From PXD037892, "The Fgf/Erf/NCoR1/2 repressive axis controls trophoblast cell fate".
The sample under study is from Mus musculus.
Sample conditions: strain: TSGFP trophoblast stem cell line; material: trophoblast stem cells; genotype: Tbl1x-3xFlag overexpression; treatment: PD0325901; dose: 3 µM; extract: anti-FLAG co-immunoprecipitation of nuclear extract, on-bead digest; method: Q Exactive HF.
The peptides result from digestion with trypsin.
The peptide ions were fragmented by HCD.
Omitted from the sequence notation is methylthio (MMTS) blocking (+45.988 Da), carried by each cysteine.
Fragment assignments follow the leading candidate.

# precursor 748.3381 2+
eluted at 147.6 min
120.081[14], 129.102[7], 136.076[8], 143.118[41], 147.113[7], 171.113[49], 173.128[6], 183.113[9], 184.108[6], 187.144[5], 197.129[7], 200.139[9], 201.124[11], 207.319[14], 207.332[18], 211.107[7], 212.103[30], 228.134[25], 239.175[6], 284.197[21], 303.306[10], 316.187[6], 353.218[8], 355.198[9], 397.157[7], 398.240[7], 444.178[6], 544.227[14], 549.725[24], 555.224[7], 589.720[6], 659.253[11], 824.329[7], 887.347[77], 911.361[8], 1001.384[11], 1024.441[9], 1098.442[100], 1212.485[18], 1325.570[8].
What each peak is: 1098.442 y9 | 887.347 y7 | 171.113 b2 | 143.118 a2 | 212.103 int(NP) | 228.134 int(LN) | 549.725 y9++ | 284.197 b3 | 1212.485 y10 | 544.227 y4 | 120.081 F immonium | 1001.384 y8 | 659.253 y5 | 200.139 int(LN-CO) | 1325.570 y11 | 129.102 y1-H2O | 398.240 b4 | 555.224 int(PNPMD) | 397.157 y3 | 147.113 y1 | 184.108 int(NP-CO) | 444.178 y7++
Candidate peptides:
- AVLNPNPMDFCTK 0.99
PTMs: only the fixed ones
Monoisotopic mass: 1494.6669 Da
Precursor mass error: -3.5 ppm
Share of listed intensity explained: 76%
Backbone bonds with an ion: 9 of 12
Species: Mus musculus
Observed mass: 1494.662 Da